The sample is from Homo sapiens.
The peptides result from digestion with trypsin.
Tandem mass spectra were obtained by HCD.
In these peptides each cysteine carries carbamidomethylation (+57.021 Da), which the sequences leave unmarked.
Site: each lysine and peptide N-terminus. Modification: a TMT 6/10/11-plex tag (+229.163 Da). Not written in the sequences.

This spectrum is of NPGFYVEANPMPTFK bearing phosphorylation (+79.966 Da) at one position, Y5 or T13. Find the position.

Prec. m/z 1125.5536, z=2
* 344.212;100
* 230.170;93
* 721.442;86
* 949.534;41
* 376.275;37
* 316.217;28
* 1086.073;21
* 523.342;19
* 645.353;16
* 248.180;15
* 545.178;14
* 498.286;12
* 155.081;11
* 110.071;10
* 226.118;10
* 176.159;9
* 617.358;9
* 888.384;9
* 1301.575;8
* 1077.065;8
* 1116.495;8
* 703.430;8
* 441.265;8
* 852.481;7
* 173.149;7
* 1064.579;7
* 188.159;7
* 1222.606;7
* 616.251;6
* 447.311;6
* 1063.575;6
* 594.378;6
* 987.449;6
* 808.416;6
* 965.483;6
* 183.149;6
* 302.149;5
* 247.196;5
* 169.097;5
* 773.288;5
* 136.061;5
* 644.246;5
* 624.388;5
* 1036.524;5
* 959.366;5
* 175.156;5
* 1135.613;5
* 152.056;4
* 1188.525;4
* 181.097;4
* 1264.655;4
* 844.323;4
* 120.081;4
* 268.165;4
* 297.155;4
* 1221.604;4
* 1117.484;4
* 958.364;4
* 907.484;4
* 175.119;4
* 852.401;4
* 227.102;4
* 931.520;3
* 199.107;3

It is on Y5, making the peptide NPGFY[Phospho]VEANPMPTFK. The site that agrees with y4 at 721.442, b5 at 888.384 and y6 at 949.534 is Y5 and not T13.

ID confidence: very strong
Explained peaks: 376.275: y1, 523.342: y2, 624.388: y3, 721.442: y4, 852.481: y5, 949.534: y6, 1063.575: y7, 344.212: b1, 441.265: b2, 498.286: b3, 645.353: b4, 888.384: b5, 987.449: b6, 1116.495: b7, 1301.575: b9, 703.430: y4-H2O, 931.520: y6-H2O, 316.217: a1, 617.358: a4, 155.081: int PG, 181.097: int PT-H2O, 199.107: int PT, 302.149: int PGF, 545.178: int PGFY[Phospho], 644.246: int PGFY[Phospho]V, 773.288: int PGFY[Phospho]VE, 120.081: imm. F, 230.170: tag ion, 1064.579: y7 isotope